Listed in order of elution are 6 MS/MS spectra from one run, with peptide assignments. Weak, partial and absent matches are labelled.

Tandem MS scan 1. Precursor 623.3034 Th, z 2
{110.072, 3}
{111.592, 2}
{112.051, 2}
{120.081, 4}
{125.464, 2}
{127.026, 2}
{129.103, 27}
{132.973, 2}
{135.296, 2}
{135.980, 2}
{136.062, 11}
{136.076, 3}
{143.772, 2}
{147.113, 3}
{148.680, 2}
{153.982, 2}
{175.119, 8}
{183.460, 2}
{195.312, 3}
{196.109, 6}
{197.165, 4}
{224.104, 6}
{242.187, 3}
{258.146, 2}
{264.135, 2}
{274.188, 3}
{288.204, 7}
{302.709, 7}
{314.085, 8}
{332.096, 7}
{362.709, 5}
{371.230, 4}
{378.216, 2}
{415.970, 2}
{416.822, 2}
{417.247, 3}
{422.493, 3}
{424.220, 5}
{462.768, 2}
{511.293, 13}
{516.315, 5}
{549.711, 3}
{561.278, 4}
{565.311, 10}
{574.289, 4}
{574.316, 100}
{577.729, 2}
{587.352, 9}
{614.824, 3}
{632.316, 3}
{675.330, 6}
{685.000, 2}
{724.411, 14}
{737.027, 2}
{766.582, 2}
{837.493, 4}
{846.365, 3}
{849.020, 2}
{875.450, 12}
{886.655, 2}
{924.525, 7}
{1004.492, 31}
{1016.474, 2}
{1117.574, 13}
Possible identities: {"GS[Phospho]PSLHAVLER": "confident"}
Modified residues: phosphorylation on S2
Bonds covered: 8 of 10
Protein match: Diacylglycerol lipase-alpha (DAGLA, Q9Y4D2)
Species: Homo sapiens
Precursor neutral mass: 1244.592 Da
Interpreted peaks:
{110.072, 3} H immonium
{111.592, 2} ?
{112.051, 2} ?
{120.081, 4} ?
{125.464, 2} ?
{127.026, 2} ?
{129.103, 27} ?
{132.973, 2} ?
{135.296, 2} ?
{135.980, 2} ?
{136.062, 11} ?
{136.076, 3} ?
{143.772, 2} ?
{147.113, 3} ?
{148.680, 2} ?
{153.982, 2} ?
{175.119, 8} y1
{183.460, 2} ?
{195.312, 3} ?
{196.109, 6} ?
{197.165, 4} ?
{224.104, 6} b3-H3PO4
{242.187, 3} ?
{258.146, 2} ?
{264.135, 2} ?
{274.188, 3} ?
{288.204, 7} ?
{302.709, 7} ?
{314.085, 8} ?
{332.096, 7} ?
{362.709, 5} y6^2+
{371.230, 4} ?
{378.216, 2} ?
{415.970, 2} ?
{416.822, 2} ?
{417.247, 3} y3
{422.493, 3} ?
{424.220, 5} b5-H3PO4
{462.768, 2} y8^2+
{511.293, 13} y9^2+
{516.315, 5} y4
{549.711, 3} ?
{561.278, 4} b6-H3PO4
{565.311, 10} ?
{574.289, 4} ?
{574.316, 100} parent-H3PO4^2+
{577.729, 2} ?
{587.352, 9} y5
{614.824, 3} ?
{632.316, 3} b7-H3PO4
{675.330, 6} ?
{685.000, 2} ?
{724.411, 14} y6
{737.027, 2} ?
{766.582, 2} ?
{837.493, 4} y7
{846.365, 3} ?
{849.020, 2} ?
{875.450, 12} ?
{886.655, 2} ?
{924.525, 7} y8
{1004.492, 31} ?
{1016.474, 2} ?
{1117.574, 13} ?
Another precursor seems to contribute: KIESLEEEIR, 2+, precursor 623.34. Ions: b2 242.187, y2 288.204, b3 371.230, y5 675.330, y7 875.450, y8 1004.492, y9 1117.574

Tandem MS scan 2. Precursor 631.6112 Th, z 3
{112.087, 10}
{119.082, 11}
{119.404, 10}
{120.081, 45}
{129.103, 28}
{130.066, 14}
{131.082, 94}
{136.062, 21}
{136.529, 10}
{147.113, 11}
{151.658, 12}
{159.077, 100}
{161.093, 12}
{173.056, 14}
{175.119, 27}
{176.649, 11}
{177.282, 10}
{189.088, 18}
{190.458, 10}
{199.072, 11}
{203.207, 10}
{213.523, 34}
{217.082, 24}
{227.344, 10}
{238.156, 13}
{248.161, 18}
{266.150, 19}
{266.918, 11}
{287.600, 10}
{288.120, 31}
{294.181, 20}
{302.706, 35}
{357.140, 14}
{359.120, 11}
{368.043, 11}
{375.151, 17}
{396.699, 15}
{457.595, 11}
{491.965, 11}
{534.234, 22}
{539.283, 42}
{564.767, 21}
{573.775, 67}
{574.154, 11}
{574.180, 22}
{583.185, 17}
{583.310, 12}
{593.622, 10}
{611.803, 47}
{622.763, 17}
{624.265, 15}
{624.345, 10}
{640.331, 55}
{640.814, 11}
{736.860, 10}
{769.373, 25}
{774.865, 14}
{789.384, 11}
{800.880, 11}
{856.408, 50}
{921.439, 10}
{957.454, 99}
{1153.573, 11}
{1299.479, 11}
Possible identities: {"SAESPTS[Phospho]PVTSETGSTFK": "probable"}
Modified residues: phosphorylation on S7
Bonds covered: 11 of 17
Protein match: A-kinase anchor protein 12 (AKAP12, Q02952)
Species: Homo sapiens
Precursor neutral mass: 1891.812 Da
Interpreted peaks:
{112.087, 10} ?
{119.082, 11} ?
{119.404, 10} ?
{120.081, 45} F immonium
{129.103, 28} y1-H2O
{130.066, 14} ?
{131.082, 94} a2
{136.062, 21} ?
{136.529, 10} ?
{147.113, 11} y1
{151.658, 12} ?
{159.077, 100} b2
{161.093, 12} int TS-CO
{173.056, 14} ?
{175.119, 27} ?
{176.649, 11} ?
{177.282, 10} ?
{189.088, 18} int TS
{190.458, 10} ?
{199.072, 11} int ES-H2O
{203.207, 10} ?
{213.523, 34} ?
{217.082, 24} int ES
{227.344, 10} ?
{238.156, 13} ?
{248.161, 18} ?
{266.150, 19} ?
{266.918, 11} ?
{287.600, 10} ?
{288.120, 31} b3
{294.181, 20} y2
{302.706, 35} ?
{357.140, 14} b4-H2O
{359.120, 11} ?
{368.043, 11} ?
{375.151, 17} b4
{396.699, 15} ?
{457.595, 11} ?
{491.965, 11} ?
{534.234, 22} ?
{539.283, 42} y5
{564.767, 21} ?
{573.775, 67} ?
{574.154, 11} ?
{574.180, 22} ?
{583.185, 17} ?
{583.310, 12} ?
{593.622, 10} ?
{611.803, 47} y12-H3PO4^2+
{622.763, 17} ?
{624.265, 15} ?
{624.345, 10} ?
{640.331, 55} y6
{640.814, 11} ?
{736.860, 10} ?
{769.373, 25} y7
{774.865, 14} ?
{789.384, 11} ?
{800.880, 11} ?
{856.408, 50} y8
{921.439, 10} ?
{957.454, 99} y9
{1153.573, 11} y11
{1299.479, 11} ?

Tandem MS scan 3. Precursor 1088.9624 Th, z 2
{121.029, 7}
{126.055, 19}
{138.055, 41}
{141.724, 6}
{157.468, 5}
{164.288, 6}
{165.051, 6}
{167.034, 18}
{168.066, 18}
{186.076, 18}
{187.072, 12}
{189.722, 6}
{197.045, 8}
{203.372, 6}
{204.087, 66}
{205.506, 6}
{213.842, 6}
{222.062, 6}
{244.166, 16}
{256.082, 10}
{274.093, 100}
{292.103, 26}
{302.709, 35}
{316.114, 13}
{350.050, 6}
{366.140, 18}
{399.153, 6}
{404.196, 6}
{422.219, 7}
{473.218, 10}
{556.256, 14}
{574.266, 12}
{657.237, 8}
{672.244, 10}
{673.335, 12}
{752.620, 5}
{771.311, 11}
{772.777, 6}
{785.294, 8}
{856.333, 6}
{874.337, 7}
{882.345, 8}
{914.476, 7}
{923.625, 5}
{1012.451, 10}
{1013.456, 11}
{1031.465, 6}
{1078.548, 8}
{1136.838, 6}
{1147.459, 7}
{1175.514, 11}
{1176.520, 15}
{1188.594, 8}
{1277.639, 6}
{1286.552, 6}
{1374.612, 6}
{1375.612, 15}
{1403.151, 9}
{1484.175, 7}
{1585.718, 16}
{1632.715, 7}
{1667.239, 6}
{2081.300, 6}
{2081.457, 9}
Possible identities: {"ETEGEEQAQYLQVTS[Phospho]C[Carbamidomethyl]PK": "probable", "ETEGEEQAQYLQVT[Phospho]SC[Carbamidomethyl]PK": "unlikely"}
The peaks do not settle the modification site.
Modified residues: phosphorylation on S15 and carbamidomethylation on C16
Bonds covered: 8 of 17
Protein match: Potassium voltage-gated channel subfamily A member 2 (KCNA2, P16389)
Species: Homo sapiens
Precursor neutral mass: 2175.910 Da
Interpreted peaks under the best match:
{121.029, 7} ?
{126.055, 19} ?
{138.055, 41} ?
{141.724, 6} ?
{157.468, 5} ?
{164.288, 6} ?
{165.051, 6} ?
{167.034, 18} ?
{168.066, 18} ?
{186.076, 18} ?
{187.072, 12} ?
{189.722, 6} ?
{197.045, 8} ?
{203.372, 6} ?
{204.087, 66} ?
{205.506, 6} ?
{213.842, 6} ?
{222.062, 6} ?
{244.166, 16} y2
{256.082, 10} ?
{274.093, 100} ?
{292.103, 26} ?
{302.709, 35} ?
{316.114, 13} int EGE
{350.050, 6} ?
{366.140, 18} ?
{399.153, 6} b4-H2O
{404.196, 6} y3
{422.219, 7} ?
{473.218, 10} y4-H3PO4
{556.256, 14} ?
{574.266, 12} y5-H3PO4
{657.237, 8} b6-H2O
{672.244, 10} y5
{673.335, 12} y6-H3PO4
{752.620, 5} ?
{771.311, 11} y6
{772.777, 6} ?
{785.294, 8} b7-H2O
{856.333, 6} b8-H2O
{874.337, 7} b8
{882.345, 8} y7-NH3
{914.476, 7} y8-H3PO4
{923.625, 5} ?
{1012.451, 10} y8
{1013.456, 11} y8 13C
{1031.465, 6} ?
{1078.548, 8} ?
{1136.838, 6} ?
{1147.459, 7} b10-H2O
{1175.514, 11} y9
{1176.520, 15} y9 13C
{1188.594, 8} ?
{1277.639, 6} ?
{1286.552, 6} y10-NH3
{1374.612, 6} y11
{1375.612, 15} ?
{1403.151, 9} ?
{1484.175, 7} ?
{1585.718, 16} ?
{1632.715, 7} ?
{1667.239, 6} ?
{2081.300, 6} ?
{2081.457, 9} ?

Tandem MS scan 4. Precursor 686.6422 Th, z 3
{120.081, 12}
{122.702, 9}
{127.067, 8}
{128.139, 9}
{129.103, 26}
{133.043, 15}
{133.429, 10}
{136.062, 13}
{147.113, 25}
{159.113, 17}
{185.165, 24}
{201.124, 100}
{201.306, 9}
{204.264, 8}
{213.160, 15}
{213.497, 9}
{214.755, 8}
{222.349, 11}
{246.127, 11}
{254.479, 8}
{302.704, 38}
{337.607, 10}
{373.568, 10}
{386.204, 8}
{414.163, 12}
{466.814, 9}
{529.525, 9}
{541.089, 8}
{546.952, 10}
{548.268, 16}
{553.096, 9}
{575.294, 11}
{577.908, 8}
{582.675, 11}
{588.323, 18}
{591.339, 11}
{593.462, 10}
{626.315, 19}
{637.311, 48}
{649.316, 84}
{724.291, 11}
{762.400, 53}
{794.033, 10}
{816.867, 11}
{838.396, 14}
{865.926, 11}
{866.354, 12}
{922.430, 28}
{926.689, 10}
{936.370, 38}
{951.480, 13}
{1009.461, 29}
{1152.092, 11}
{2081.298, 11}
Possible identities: {"VISQS[Phospho]EPDLSC[Carbamidomethyl]ITANTDK": "possible", "VIS[Phospho]QSEPDLSC[Carbamidomethyl]ITANTDK": "possible"}
The peaks do not settle the modification site.
Protein match: Voltage-dependent R-type calcium channel subunit alpha-1E (CACNA1E, Q15878)
Species: Homo sapiens
Precursor neutral mass: 2056.905 Da
Interpreted peaks under the best match:
{120.081, 12} ?
{122.702, 9} ?
{127.067, 8} ?
{128.139, 9} ?
{129.103, 26} y1-H2O
{133.043, 15} C(cam) immonium
{133.429, 10} ?
{136.062, 13} ?
{147.113, 25} y1
{159.113, 17} ?
{185.165, 24} a2
{201.124, 100} ?
{201.306, 9} ?
{204.264, 8} ?
{213.160, 15} b2
{213.497, 9} ?
{214.755, 8} ?
{222.349, 11} ?
{246.127, 11} ?
{254.479, 8} ?
{302.704, 38} ?
{337.607, 10} ?
{373.568, 10} ?
{386.204, 8} ?
{414.163, 12} ?
{466.814, 9} ?
{529.525, 9} ?
{541.089, 8} ?
{546.952, 10} ?
{548.268, 16} y5
{553.096, 9} ?
{575.294, 11} ?
{577.908, 8} ?
{582.675, 11} ?
{588.323, 18} ?
{591.339, 11} ?
{593.462, 10} ?
{626.315, 19} b6-H3PO4
{637.311, 48} ?
{649.316, 84} y6
{724.291, 11} b6
{762.400, 53} y7
{794.033, 10} ?
{816.867, 11} ?
{838.396, 14} b8-H3PO4
{865.926, 11} ?
{866.354, 12} ?
{922.430, 28} y8
{926.689, 10} ?
{936.370, 38} b8
{951.480, 13} b9-H3PO4
{1009.461, 29} y9
{1152.092, 11} ?
{2081.298, 11} ?

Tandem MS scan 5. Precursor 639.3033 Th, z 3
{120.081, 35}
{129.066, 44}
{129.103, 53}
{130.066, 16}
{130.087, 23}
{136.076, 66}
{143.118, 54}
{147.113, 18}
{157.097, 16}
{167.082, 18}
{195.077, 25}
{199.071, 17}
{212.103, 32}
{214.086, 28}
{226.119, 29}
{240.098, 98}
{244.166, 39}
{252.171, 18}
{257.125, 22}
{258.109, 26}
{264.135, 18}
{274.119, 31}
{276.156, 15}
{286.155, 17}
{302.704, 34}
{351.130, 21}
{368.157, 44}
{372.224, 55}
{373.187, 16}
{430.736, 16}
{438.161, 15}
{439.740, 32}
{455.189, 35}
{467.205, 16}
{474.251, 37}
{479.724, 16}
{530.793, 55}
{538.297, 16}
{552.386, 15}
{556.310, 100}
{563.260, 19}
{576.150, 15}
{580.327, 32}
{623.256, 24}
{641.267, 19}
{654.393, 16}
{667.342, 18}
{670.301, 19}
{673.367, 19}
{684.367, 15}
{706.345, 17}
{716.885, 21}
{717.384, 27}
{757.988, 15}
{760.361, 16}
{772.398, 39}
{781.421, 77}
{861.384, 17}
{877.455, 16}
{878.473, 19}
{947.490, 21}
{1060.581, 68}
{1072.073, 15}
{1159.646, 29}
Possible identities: {"EQQSWVIS[Phospho]PPQPSPQK": "confident"}
Modified residues: phosphorylation on S8
Bonds covered: 7 of 15
Protein match: Calmodulin-regulated spectrin-associated protein 2 (CAMSAP2, Q08AD1)
Species: Homo sapiens
Precursor neutral mass: 1914.888 Da
Interpreted peaks:
{120.081, 35} ?
{129.066, 44} ?
{129.103, 53} y1-H2O
{130.066, 16} ?
{130.087, 23} y1-NH3
{136.076, 66} ?
{143.118, 54} ?
{147.113, 18} y1
{157.097, 16} ?
{167.082, 18} ?
{195.077, 25} ?
{199.071, 17} ?
{212.103, 32} ?
{214.086, 28} ?
{226.119, 29} int PQ
{240.098, 98} b2-H2O
{244.166, 39} ?
{252.171, 18} ?
{257.125, 22} int QQ
{258.109, 26} b2
{264.135, 18} ?
{274.119, 31} int SW
{276.156, 15} ?
{286.155, 17} int WV
{302.704, 34} ?
{351.130, 21} ?
{368.157, 44} b3-H2O
{372.224, 55} y3
{373.187, 16} int SWV
{430.736, 16} y8-H2O^2+
{438.161, 15} ?
{439.740, 32} y8^2+
{455.189, 35} b4-H2O
{467.205, 16} ?
{474.251, 37} y9-H3PO4^2+
{479.724, 16} ?
{530.793, 55} y10-H3PO4^2+
{538.297, 16} y5-H2O
{552.386, 15} ?
{556.310, 100} y5
{563.260, 19} ?
{576.150, 15} ?
{580.327, 32} y11-H3PO4^2+
{623.256, 24} ?
{641.267, 19} b5-H2O
{654.393, 16} ?
{667.342, 18} y6-NH3
{670.301, 19} ?
{673.367, 19} y12-H3PO4^2+
{684.367, 15} y6
{706.345, 17} ?
{716.885, 21} y13-H3PO4^2+
{717.384, 27} y13-H3PO4^2+ 13C
{757.988, 15} ?
{760.361, 16} ?
{772.398, 39} ?
{781.421, 77} y7
{861.384, 17} ?
{877.455, 16} ?
{878.473, 19} y8
{947.490, 21} y9-H3PO4
{1060.581, 68} y10-H3PO4
{1072.073, 15} ?
{1159.646, 29} y11-H3PO4

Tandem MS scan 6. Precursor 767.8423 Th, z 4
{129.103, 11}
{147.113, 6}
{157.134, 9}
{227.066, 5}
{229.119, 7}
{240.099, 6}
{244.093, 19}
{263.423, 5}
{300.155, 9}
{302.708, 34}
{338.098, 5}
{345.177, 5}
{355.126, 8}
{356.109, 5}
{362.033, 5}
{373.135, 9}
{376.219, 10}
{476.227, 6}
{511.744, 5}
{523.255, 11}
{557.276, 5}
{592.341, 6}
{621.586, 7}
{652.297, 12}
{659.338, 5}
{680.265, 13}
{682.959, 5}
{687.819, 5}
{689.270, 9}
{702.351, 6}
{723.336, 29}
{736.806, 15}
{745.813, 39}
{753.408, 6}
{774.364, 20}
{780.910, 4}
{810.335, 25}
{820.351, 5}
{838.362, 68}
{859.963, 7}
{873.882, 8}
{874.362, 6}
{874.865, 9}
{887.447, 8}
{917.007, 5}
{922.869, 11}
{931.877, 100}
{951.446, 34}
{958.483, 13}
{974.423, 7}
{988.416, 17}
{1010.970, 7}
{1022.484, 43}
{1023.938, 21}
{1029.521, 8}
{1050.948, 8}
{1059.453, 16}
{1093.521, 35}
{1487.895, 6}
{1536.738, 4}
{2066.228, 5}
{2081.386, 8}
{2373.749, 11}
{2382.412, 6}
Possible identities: {"KSEPSS[Phospho]PDHGSSTIEQDLAALDAEM[Oxidation]TQK": "likely", "KSEPS[Phospho]SPDHGSSTIEQDLAALDAEM[Oxidation]TQK": "unlikely"}
The peaks do not settle the modification site.
Protein match: 1-phosphatidylinositol 4,5-bisphosphate phosphodiesterase beta-1 (PLCB1, Q9NQ66)
Species: Homo sapiens
Precursor neutral mass: 3067.340 Da
Interpreted peaks under the best match:
{129.103, 11} y1-H2O
{147.113, 6} y1
{157.134, 9} ?
{227.066, 5} ?
{229.119, 7} int DL
{240.099, 6} ?
{244.093, 19} int QD
{263.423, 5} ?
{300.155, 9} int DLA
{302.708, 34} ?
{338.098, 5} ?
{345.177, 5} b3
{355.126, 8} int EQD-H2O
{356.109, 5} ?
{362.033, 5} ?
{373.135, 9} int EQD
{376.219, 10} y3
{476.227, 6} y8^2+
{511.744, 5} y9^2+
{523.255, 11} y4
{557.276, 5} ?
{592.341, 6} ?
{621.586, 7} b17^3+
{652.297, 12} y5
{659.338, 5} y6-CH4SO
{680.265, 13} b13-H2O^2+
{682.959, 5} b19^3+
{687.819, 5} ?
{689.270, 9} b13^2+
{702.351, 6} ?
{723.336, 29} y6
{736.806, 15} b14-H2O^2+
{745.813, 39} b14^2+
{753.408, 6} ?
{774.364, 20} y7-CH4SO
{780.910, 4} ?
{810.335, 25} b15^2+
{820.351, 5} y7-H2O
{838.362, 68} y7
{859.963, 7} ?
{873.882, 8} ?
{874.362, 6} b16^2+
{874.865, 9} b16^2+ 13C
{887.447, 8} y8-CH4SO
{917.007, 5} ?
{922.869, 11} b17-H2O^2+
{931.877, 100} b17^2+
{951.446, 34} y8
{958.483, 13} y9-CH4SO
{974.423, 7} ?
{988.416, 17} b18^2+
{1010.970, 7} ?
{1022.484, 43} y9
{1023.938, 21} b19^2+
{1029.521, 8} y10-CH4SO
{1050.948, 8} b20-NH3^2+
{1059.453, 16} b20^2+
{1093.521, 35} y10
{1487.895, 6} ?
{1536.738, 4} ?
{2066.228, 5} ?
{2081.386, 8} ?
{2373.749, 11} ?
{2382.412, 6} ?

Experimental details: Taxonomy: Homo sapiens. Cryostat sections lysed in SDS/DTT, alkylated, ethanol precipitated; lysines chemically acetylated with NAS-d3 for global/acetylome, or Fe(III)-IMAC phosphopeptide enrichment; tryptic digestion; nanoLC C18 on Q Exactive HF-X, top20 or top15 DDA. Experimental condition: material: brain tissue, hippocampal formation; clinical group: Alzheimer's disease (Braak stage III-IV); extract: Fe(III)-IMAC phosphopeptide enrichment. Protein digestion was performed with trypsin. Fragmented using HCD.